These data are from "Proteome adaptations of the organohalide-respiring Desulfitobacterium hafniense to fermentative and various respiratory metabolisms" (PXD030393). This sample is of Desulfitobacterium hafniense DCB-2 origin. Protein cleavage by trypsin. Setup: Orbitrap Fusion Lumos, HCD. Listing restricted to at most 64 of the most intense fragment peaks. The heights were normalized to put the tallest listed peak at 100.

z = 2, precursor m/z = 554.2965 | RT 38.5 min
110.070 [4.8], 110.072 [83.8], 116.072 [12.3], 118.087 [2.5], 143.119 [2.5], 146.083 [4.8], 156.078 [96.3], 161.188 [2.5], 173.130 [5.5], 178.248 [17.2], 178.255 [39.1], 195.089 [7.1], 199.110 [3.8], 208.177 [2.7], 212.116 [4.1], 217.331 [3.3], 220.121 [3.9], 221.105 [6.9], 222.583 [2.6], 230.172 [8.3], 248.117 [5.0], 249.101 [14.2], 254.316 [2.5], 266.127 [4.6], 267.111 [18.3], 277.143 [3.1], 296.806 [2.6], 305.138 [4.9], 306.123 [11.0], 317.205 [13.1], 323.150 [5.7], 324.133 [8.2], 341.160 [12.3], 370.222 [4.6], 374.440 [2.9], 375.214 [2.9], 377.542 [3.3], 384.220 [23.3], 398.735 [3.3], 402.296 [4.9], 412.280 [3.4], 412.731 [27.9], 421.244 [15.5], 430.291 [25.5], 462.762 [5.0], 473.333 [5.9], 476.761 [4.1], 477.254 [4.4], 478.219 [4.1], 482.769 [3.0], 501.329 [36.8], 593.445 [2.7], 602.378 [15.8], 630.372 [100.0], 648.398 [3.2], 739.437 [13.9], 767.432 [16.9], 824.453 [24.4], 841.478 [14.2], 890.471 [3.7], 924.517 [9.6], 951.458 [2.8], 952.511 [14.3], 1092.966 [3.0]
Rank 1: [+229.1629]-SLAEHGQH
Estimated confidence: 99%
Modified residues: a TMT 6/10/11-plex tag on the N-terminus | Elemental formula: C44[13C]4H75N14[15N]O15 | Precursor error: +10.2 ppm | Cleavages seen: 7 of 7 | Species: Desulfitobacterium hafniense | Measured neutral mass: 1106.578 Da | Peptide ends: one end was not made by the enzyme | Residues whose order the peaks leave open: none
Peak labels: 156.078 is y1+ | 341.160 is y3+ | 478.219 is y4+ | 317.205 is b1+ | 430.291 is b2+ | 501.329 is b3+ | 630.372 is b4+ | 767.432 is b5+ | 384.220 is b5++ | 824.453 is b6+ | 412.731 is b6++ | 952.511 is b7+ | 476.761 is b7++ | 266.127 is y2-H2O+ | 267.111 is y2-NH3+ | 323.150 is y3-H2O+ | 324.133 is y3-NH3+ | 412.280 is b2-H2O+ | 375.214 is b5-H2O++ | 402.296 is a2+ | 473.333 is a3+ | 602.378 is a4+ | 739.437 is a5+ | 924.517 is a7+ | 195.089 is int HG | 110.072 is immonium H | 230.172 is cleaved tag